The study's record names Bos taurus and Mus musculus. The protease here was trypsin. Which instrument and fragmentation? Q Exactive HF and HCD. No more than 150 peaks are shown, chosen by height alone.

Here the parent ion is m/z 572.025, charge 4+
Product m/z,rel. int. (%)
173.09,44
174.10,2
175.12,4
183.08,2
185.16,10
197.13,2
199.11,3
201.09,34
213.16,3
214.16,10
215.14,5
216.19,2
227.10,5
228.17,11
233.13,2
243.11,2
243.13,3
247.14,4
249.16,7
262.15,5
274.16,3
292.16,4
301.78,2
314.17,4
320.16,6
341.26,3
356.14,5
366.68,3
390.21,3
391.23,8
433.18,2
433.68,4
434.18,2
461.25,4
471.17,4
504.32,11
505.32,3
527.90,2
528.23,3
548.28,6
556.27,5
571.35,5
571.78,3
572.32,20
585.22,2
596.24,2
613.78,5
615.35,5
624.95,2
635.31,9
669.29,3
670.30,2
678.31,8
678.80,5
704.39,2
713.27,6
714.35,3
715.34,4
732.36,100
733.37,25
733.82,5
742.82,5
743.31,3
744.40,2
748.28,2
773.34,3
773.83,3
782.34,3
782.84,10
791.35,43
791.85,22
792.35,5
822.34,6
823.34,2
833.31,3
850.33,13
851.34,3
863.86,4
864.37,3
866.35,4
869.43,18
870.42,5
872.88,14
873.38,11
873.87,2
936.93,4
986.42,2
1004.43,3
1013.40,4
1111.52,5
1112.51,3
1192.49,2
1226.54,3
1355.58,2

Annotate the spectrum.
175.12 y_1 +R, 262.15 y_2 +S, 390.21 y_3 +Q, 461.25 y_4 +A, 548.28 y_5 +S, 635.31 y_6 +S, 732.36 y_7 +P, 366.68 y_7^2, 869.43 y_8 +H, 1111.52 y_10 +NQ, 556.27 y_10^2, 1226.54 y_11 +D, 613.78 y_11^2, 1355.58 y_12 +E, 678.31 y_12^2, 742.82 y_13^2 +E, 791.35 y_14^2 +P, 527.90 y_14^3, 872.88 y_15^2 +Y, 936.93 y_16^2 +K, 624.95 y_16^3, 201.09 b_2 +AE, 314.17 b_3 +I, 704.39 b_6 +VKY, 714.35 y_7-H2O, 715.34 y_7-NH3, 669.29 y_12-H2O^2, 733.82 y_13-H2O^2, 782.34 y_14-H2O^2, 782.84 y_14-NH3^2, 863.86 y_15-H2O^2, 173.09 a_2, 185.16 internal IV-CO, 199.11 internal PE-CO, 213.16 internal IV, 215.14 internal EI-CO, 227.10 internal PE, 228.17 internal VK, 243.11 internal NQ, 243.13 internal EI, 292.16 internal KY, 341.26 internal IVK, 356.14 internal PEE, 391.23 internal VKY, 471.17 internal PEED, 504.32 internal IVKY, 585.22 internal PEEDN, 174.10 a_2 iso1, 505.32 internal IVKY iso1, 528.23 y_14^3 iso1, 733.37 y_7 iso1, 743.31 y_13^2 iso1, 791.85 y_14^2 iso1, 792.35 y_14^2 iso2, 864.37 y_15-H2O^2 iso1, 870.42 y_8 iso1, 873.38 y_15^2 iso1, 1112.51 y_10 iso1

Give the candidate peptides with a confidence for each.
  AEIVKYPEEDNQHPSSAQSR (99%)

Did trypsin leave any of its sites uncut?
Missed cleavages: 1; C-terminal to K5.

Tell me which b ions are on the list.
b2, b3 and b6.